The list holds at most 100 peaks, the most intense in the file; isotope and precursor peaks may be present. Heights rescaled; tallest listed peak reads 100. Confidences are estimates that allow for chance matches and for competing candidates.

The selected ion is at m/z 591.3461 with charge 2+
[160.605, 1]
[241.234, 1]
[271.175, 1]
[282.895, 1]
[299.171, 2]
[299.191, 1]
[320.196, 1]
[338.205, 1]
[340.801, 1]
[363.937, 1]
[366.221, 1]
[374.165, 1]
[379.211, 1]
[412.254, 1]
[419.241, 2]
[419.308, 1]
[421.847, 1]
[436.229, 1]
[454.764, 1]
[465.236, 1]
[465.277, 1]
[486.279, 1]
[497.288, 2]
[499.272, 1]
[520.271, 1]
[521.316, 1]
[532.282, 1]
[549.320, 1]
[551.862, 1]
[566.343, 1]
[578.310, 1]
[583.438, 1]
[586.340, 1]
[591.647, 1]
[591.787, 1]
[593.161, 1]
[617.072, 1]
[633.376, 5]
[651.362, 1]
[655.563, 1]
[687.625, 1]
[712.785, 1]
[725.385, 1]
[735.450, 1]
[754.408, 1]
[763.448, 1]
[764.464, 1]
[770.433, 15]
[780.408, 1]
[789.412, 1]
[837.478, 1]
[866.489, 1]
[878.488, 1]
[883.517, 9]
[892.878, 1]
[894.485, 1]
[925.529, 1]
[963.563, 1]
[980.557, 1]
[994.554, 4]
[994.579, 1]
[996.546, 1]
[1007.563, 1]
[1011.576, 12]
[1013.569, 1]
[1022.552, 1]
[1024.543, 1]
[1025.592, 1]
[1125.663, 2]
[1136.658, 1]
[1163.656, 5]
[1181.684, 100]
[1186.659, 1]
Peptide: GIQLHK(+86.04)MIR
Reliability: 0.90
Alternatives: -
Mods: hydroxyisobutyrylation on K6
Molecular formula: C52H92N16O13S
Mass error: +2.2 ppm
Bonds covered: 7 of 8
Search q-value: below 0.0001
Order not shown by the fragments: G1-I2
Interpreted peaks:
* 271.175 = a3+
* 299.171 = b3+
* 379.211 = int. QLH
* 412.254 = b4+
* 419.241 = y3+
* 532.282 = b5-NH3+
* 633.376 = y4+
* 735.450 = a6+
* 763.448 = b6+
* 770.433 = y5+
* 866.489 = y6-NH3+
* 883.517 = y6+
* 894.485 = b7+
* 994.554 = y7-NH3+
* 1007.563 = b8+
* 1011.576 = y7+
* 1181.684 = prec+

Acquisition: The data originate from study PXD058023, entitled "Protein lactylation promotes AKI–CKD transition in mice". Species of origin: Mus musculus. Recorded for this sample: material: kidney. Protease used: trypsin. For these measurements the instrument was timsTOF Pro. Charge deconvolution was applied to those fragments whose charge was readable.